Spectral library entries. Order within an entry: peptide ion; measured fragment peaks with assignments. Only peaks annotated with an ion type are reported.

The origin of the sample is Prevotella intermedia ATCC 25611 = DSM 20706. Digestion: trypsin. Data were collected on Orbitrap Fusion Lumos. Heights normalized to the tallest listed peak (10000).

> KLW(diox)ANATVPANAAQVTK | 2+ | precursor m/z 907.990
129.102;2325 [y1-H2O] 147.112;623 [y1] 242.186;895 [b2] 248.160;1317 [y2] 271.140;415 [int AAQ]
283.139;672 [int PAN] 347.228;952 [y3] 354.176;757 [int PANA] 425.214;729 [int PANAA] 442.244;964 [b3-H2O]
457.278;330 [y4-H2O] 460.255;4641 [b3] 475.286;451 [y4] 531.290;764 [b4] 546.323;750 [y5]
553.273;1453 [int PANAAQ] 617.365;385 [y6] 627.323;350 [b5-H2O] 628.310;638 [b5-NH3] 635.326;909 [b12^2]
835.432;354 [y16-NH3^2] 881.479;573 [y9-H2O] 882.465;411 [y9-NH3] 898.475;901 [b8-H2O] 898.984;1235 [precursor-H2O^2]
899.491;10000 [y9] 916.487;2561 [b8] 998.561;1549 [y10] 1099.609;1597 [y11] 1170.644;891 [y12]
1284.684;1534 [y13] 1355.724;3562 [y14]
ID confidence: probable, 90%

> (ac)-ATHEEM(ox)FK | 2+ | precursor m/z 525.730
84.080;1504 [imm. K-NH3] 86.060;1914 [a1] 110.071;3804 [imm. H] 120.080;1561 [imm. F] 129.102;4404 [y1-H2O]
130.086;1220 [y1-NH3] 147.112;2581 [y1] 187.107;2627 [a2] 197.092;5366 [b2-H2O] 215.102;1385 [b2]
239.114;1110 [int TH] 267.109;638 [int HE] 294.182;933 [y2] 334.151;1406 [b3-H2O] 386.684;2927 [y6-CH4SO^2]
418.683;9858 [y6^2] 437.207;1715 [y7-CH4SO^2] 441.216;622 [y3] 460.198;1298 [y7-H2O^2] 469.204;10000 [y7^2]
481.205;665 [b4] 493.731;1403 [precursor-CH4SO^2] 506.261;797 [y4-CH4SO] 516.726;4954 [precursor-H2O^2] 543.188;617 [int HEEM(ox)]
570.258;1724 [y4] 592.234;823 [b5-H2O] 610.245;984 [b5] 635.301;3333 [y5-CH4SO] 681.291;806 [y5-H2O]
699.299;4878 [y5] 739.269;742 [b6-H2O] 757.279;856 [b6] 772.359;5454 [y6-CH4SO] 818.345;712 [y6-H2O]
836.357;7686 [y6] 919.388;1074 [y7-H2O] 937.397;3840 [y7]
ID confidence: probable, 90%